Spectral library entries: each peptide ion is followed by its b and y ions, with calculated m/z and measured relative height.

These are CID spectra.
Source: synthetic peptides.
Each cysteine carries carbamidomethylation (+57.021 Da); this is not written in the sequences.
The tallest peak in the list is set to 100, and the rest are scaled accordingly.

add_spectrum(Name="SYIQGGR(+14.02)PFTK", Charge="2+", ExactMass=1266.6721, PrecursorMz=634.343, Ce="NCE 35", mz=np.array([248.16,251.10,364.19,388.72,395.23,437.23,452.75,492.28,509.30,510.77,549.27,561.29,590.83,606.29,662.40,719.42,776.40,873.46,904.50,1017.58,1020.53,1121.57]), relInt=np.array([4,21,11,1,2,1,13,29,66,2,3,3,14,12,3,11,100,2,52,14,9,9]), annotation=["y2","b2","b3","y7^2","y3","b8^2","y8^2","y4","y9^2","b9^2","b5","b10^2","y10^2","b6","y5","y6","b7","b8","y8","y9","b9","b10"])

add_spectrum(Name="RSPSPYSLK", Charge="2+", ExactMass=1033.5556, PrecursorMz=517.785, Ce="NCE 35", mz=np.array([147.11,244.14,260.20,341.19,388.19,396.22,439.73,444.73,775.37,791.43,888.46]), relInt=np.array([7,1,26,3,6,42,3,13,71,7,100]), annotation=["y1","b2","y2","b3","b7^2","y7^2","y8^2","b8^2","b7","y7","b8"])

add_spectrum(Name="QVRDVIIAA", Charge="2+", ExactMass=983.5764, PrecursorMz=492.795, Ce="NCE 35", mz=np.array([161.09,274.18,356.21,384.24,412.75,448.27,598.33,711.41,824.50]), relInt=np.array([12,8,2,2,48,100,2,26,44]), annotation=["y2","y3","b6^2","b3","b7^2","b8^2","b5","b6","b7"])

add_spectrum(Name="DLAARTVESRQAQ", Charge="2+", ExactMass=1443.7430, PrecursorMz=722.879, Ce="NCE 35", mz=np.array([229.12,300.16,502.27,527.29,537.79,550.30,573.30,589.31,608.82,614.33,628.34,649.84,665.37,727.41,817.42,856.45,918.46,943.48]), relInt=np.array([1,2,1,3,1,7,2,29,4,5,2,8,100,2,4,26,10,2]), annotation=["b2","b3","y4","b5","y9^2","b10^2","y10^2","y5","y11^2","b11^2","b6","b12^2","y12^2","b7","y7","b8","y8","b9"])

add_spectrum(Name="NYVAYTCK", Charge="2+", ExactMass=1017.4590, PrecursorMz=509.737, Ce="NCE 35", mz=np.array([278.11,307.14,371.18,377.18,408.19,448.22,452.72,571.25,611.28,642.29,741.36,872.36]), relInt=np.array([39,2,1,45,7,12,5,20,4,75,100,1]), annotation=["b2","y2","y6^2","b3","y3","b4","y7^2","y4","b5","y5","y6","b7"])

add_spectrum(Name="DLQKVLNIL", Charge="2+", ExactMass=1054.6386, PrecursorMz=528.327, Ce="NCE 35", mz=np.array([229.12,243.14,245.19,350.24,357.18,359.23,406.24,414.27,462.78,470.81,472.31,485.27,571.38,584.34,697.42,699.48,811.47,827.53,924.55]), relInt=np.array([10,4,15,1,8,30,17,15,100,11,19,11,3,10,63,12,47,17,23]), annotation=["b2","b4^2","y2","y6^2","b3","y3","b7^2","y7^2","b8^2","y8^2","y4","b4","y5","b5","b6","y6","b7","y7","b8"])

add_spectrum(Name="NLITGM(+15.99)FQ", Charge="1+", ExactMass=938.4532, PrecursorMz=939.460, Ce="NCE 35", mz=np.array([294.14,341.22,441.18,442.27,498.20,499.29,599.25,646.32,712.33,793.39,825.42]), relInt=np.array([9,1,10,3,24,2,100,27,65,60,11]), annotation=["y2","b3","y3","b4","y4","b5","y5","b6","y6","b7","y7"])

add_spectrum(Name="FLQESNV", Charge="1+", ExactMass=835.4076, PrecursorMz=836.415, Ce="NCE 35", mz=np.array([261.16,319.16,389.22,448.20,518.26,576.26,605.29,689.35,719.34]), relInt=np.array([3,1,19,11,46,39,59,13,100]), annotation=["b2","y3","b3","y4","b4","y5","b5","y6","b6"])

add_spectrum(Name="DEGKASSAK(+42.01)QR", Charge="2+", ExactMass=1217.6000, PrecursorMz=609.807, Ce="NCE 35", mz=np.array([175.12,245.08,302.10,303.18,395.21,430.19,458.72,473.28,487.77,501.23,522.75,544.32,552.29,588.26,631.35,675.29,718.38,746.33,789.42,916.44,917.52,974.54,1044.50]), relInt=np.array([2,1,3,4,4,9,8,22,73,31,2,11,48,17,22,3,81,5,100,4,2,7,2]), annotation=["y1","b2","b3","y2","y7^2","b4","b9^2","y3","y9^2","b5","b10^2","y4","y10^2","b6","y5","b7","y6","b8","y7","b9","y8","y9","b10"])

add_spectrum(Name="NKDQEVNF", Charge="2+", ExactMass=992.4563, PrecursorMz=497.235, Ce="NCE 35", mz=np.array([166.09,243.15,280.13,357.67,358.17,379.20,414.70,440.21,486.23,508.24,615.27,636.30,714.34,751.33,828.38,879.42]), relInt=np.array([26,10,67,10,3,20,42,76,20,9,26,2,100,22,58,2]), annotation=["y1","b2","y2","b6^2","b3","y3","b7^2","y7^2","b4","y4","b5","y5","b6","y6","b7","y7"])

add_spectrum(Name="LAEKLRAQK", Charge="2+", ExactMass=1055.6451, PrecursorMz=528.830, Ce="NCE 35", mz=np.array([185.13,221.64,275.17,308.20,314.17,346.21,356.23,372.25,391.75,436.77,442.27,455.78,472.29,502.31,555.35,615.39,711.45,743.49,782.49,872.53,910.55,943.57]), relInt=np.array([31,8,3,2,19,20,3,34,3,86,19,50,75,58,17,100,25,73,16,36,42,3]), annotation=["b2","b4^2","y2","y5^2","b3","y3","b6^2","y6^2","b7^2","y7^2","b4","b8^2","y8^2","y4","b5","y5","b6","y6","b7","y7","b8","y8"])